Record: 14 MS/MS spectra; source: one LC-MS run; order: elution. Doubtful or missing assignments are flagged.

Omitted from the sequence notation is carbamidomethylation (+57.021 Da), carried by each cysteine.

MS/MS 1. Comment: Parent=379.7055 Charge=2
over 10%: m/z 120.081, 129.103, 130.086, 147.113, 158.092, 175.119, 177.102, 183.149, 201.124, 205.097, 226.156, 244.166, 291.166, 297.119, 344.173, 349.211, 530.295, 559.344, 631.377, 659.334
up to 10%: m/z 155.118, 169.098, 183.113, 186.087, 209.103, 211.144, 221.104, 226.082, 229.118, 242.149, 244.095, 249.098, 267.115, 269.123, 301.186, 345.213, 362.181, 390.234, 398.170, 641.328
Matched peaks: {"y1+": 147.113, "y2+": 244.166, "y3+": 345.213, "y5+": 530.295, "y6+": 659.334, "b2+": 229.118, "y1-H2O+": 129.103, "y1-NH3+": 130.086, "y2-H2O+": 226.156, "y6-H2O+": 641.328, "a2+": 201.124}
Proposed sequence: VENATPK 0.90
PTMs: none
Elemental formula: C32H55N9O12
Precursor neutral mass: 757.396 Da

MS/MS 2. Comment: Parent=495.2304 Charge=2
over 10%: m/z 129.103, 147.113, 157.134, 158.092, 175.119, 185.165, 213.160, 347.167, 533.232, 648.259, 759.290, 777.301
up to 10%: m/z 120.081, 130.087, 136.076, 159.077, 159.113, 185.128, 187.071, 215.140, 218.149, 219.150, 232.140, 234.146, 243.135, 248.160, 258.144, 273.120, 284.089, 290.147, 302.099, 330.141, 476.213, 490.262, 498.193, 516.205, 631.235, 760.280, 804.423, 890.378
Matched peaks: {"y1+": 175.119, "y2+": 290.147, "y6+": 648.259, "y1-NH3+": 158.092, "y2-NH3+": 273.120, "y4-H2O+": 516.205, "y6-NH3+": 631.235, "internal GED-H2O": 284.089, "internal GED": 302.099}
Proposed sequence: EVIGGEDDR 0.60
Precursor neutral mass: 988.446 Da

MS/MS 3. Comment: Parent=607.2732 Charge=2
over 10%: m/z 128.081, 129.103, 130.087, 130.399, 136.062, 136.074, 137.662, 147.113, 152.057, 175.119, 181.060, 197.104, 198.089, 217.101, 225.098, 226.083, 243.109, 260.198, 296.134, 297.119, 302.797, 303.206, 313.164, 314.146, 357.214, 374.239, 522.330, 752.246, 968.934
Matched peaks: no assignments
Proposed sequence: no peptide assigned
Precursor neutral mass: 1212.532 Da

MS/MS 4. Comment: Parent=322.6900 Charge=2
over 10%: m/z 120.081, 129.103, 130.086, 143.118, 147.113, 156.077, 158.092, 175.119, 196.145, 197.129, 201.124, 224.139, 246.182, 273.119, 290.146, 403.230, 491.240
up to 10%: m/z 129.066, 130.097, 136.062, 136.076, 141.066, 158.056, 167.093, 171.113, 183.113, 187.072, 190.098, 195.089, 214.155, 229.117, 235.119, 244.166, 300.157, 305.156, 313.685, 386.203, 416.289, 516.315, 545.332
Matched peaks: no assignments
Proposed sequence: no confident match
Precursor neutral mass: 643.365 Da

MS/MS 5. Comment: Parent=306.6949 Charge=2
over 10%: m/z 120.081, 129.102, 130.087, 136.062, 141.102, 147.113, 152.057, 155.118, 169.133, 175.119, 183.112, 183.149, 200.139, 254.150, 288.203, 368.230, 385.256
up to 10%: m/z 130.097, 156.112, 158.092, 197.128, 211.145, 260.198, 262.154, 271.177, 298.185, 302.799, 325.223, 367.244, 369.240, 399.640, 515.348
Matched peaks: no assignments
Proposed sequence: not identified
Precursor neutral mass: 611.375 Da

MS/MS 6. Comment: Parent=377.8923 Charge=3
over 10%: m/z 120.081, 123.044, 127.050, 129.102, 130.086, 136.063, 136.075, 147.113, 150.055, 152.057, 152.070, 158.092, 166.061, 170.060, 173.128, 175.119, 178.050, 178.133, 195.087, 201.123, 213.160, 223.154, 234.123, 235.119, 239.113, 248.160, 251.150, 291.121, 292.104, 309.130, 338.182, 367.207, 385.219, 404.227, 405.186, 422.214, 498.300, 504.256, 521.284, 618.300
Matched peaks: {"y1+": 147.113, "y2+": 248.160, "y3+": 385.219, "y4+": 498.300, "b3+": 309.130, "b4+": 422.214, "b5+": 521.284, "y1-H2O+": 129.102, "y1-NH3+": 130.086, "y3-H2O+": 367.207, "b3-H2O+": 291.121, "b3-NH3+": 292.104, "b4-NH3+": 405.186, "b5-NH3+": 504.256}
Proposed sequence: GNHLVILHTK 0.99
PTMs: none
Elemental formula: C51H86N16O13
Precursor neutral mass: 1130.655 Da

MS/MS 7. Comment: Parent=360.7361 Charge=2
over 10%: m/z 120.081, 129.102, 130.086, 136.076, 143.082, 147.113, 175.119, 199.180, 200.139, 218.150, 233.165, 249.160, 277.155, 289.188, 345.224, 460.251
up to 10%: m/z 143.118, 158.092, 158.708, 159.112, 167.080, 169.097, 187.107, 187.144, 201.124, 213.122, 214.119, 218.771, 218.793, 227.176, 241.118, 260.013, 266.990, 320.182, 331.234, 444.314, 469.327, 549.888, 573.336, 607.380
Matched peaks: no assignments
Proposed sequence: unassigned
Precursor neutral mass: 719.458 Da

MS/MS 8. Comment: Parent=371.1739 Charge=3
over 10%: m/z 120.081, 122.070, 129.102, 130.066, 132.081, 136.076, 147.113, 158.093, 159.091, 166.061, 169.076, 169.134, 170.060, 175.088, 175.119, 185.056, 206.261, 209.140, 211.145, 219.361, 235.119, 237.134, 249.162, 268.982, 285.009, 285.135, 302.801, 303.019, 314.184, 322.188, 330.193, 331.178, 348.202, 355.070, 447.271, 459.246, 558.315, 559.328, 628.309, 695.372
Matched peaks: no assignments
Proposed sequence: no peptide assigned
Precursor neutral mass: 1110.500 Da

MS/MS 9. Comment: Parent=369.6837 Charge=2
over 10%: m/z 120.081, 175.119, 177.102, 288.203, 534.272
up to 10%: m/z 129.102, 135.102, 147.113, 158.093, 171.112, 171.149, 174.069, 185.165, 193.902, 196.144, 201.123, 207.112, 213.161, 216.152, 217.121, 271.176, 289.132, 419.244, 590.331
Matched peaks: no assignments
Proposed sequence: unidentified
Precursor neutral mass: 737.353 Da

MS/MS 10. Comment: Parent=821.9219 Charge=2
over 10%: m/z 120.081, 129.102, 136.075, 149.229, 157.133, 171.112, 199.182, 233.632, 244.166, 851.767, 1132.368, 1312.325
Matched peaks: {"y2+": 244.166, "b2+": 171.112, "y1-H2O+": 129.102}
Proposed sequence: VALEGVPVQM[Oxidation]MPMPK 0.30 / VALEGVPVQMM[Oxidation]PMPK 0.25 / VALEGVPVQMMPM[Oxidation]PK 0.05
Precursor neutral mass: 1641.829 Da

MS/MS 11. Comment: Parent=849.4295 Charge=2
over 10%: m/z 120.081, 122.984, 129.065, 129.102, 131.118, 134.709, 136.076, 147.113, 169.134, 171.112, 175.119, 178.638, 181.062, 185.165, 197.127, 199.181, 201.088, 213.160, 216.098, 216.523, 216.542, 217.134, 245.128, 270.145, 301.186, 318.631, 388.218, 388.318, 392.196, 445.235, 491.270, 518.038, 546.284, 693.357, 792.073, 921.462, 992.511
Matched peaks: no assignments
Proposed sequence: unknown
Precursor neutral mass: 1696.844 Da

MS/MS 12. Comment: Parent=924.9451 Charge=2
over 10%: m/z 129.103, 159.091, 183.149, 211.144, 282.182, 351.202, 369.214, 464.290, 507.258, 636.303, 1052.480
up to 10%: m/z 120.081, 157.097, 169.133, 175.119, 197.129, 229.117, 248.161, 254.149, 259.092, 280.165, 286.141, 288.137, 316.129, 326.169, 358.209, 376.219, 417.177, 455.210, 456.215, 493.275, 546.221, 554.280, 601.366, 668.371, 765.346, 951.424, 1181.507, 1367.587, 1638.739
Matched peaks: no assignments
Proposed sequence: unidentified
Precursor neutral mass: 1847.876 Da

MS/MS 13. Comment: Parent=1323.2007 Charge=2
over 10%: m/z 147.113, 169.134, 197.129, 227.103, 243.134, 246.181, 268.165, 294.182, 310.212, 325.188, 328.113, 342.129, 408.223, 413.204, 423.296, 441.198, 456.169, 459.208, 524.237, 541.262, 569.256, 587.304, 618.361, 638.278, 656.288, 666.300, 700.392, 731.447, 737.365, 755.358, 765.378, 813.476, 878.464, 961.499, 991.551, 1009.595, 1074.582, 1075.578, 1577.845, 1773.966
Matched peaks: no assignments
Proposed sequence: not identified
Precursor neutral mass: 2644.387 Da

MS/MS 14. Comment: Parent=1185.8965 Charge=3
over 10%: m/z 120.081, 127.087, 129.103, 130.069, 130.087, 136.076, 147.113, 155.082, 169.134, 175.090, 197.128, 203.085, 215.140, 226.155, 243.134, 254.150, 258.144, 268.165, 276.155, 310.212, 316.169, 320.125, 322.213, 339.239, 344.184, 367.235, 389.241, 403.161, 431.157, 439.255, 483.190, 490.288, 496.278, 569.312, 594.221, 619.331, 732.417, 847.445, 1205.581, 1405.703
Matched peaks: no assignments
Proposed sequence: unidentified
Precursor neutral mass: 3554.668 Da

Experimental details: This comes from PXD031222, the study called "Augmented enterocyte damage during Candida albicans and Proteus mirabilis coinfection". The study covers Candida albicans and Proteus mirabilis HI4320. Experimental condition: strain: HI4320; medium: KBM cell culture medium; treatment: none (unconditioned medium); time: 5 h. The peptides result from digestion with trypsin. Tandem mass spectra were obtained on Q Exactive HF.